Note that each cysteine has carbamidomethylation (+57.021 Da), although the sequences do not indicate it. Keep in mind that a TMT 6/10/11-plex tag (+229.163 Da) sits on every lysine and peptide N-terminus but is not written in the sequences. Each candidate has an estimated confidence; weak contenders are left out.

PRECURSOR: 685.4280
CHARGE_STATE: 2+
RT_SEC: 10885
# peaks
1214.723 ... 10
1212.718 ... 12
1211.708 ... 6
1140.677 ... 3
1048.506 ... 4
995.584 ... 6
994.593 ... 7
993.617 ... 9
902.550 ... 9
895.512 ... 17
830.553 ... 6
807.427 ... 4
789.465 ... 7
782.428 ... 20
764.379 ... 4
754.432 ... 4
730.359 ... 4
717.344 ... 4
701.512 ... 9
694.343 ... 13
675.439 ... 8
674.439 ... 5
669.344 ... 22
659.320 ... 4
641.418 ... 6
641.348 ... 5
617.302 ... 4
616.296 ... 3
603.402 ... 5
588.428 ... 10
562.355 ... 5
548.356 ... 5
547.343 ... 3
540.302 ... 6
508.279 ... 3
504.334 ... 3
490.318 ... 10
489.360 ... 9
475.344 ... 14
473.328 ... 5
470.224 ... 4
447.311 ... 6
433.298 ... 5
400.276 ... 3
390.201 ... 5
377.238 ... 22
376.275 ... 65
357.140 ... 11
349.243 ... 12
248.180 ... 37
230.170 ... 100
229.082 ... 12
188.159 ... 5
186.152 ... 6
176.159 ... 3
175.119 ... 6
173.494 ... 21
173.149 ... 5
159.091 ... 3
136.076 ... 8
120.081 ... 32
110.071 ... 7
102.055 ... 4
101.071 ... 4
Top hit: FYELLVK
Estimated confidence: near certain
Next best: none found
Chemical formula: C62[13C]8H110N10[15N]2O15
Mass error: -0.6 ppm
Intensity explained: 54%
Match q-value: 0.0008
Fragment assignments: 102.055 immonium E, 120.081 immonium F, 136.076 immonium Y, 230.170 cleaved tag, 349.243 a1, 376.275 y1, 377.238 b1, 475.344 y2, 540.302 b2, 588.428 y3, 641.348 a3, 669.344 b3, 701.512 y4, 754.432 a4, 782.428 b4, 830.553 y5, 895.512 b5, 993.617 y6

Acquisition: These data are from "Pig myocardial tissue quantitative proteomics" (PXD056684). The sample analysed here came from Sus scrofa domesticus. Conditions of this sample: strain: Large White; material: myocardial tissue. Digestion enzyme: trypsin. The instrument was Orbitrap Fusion, and the fragmentation method was HCD.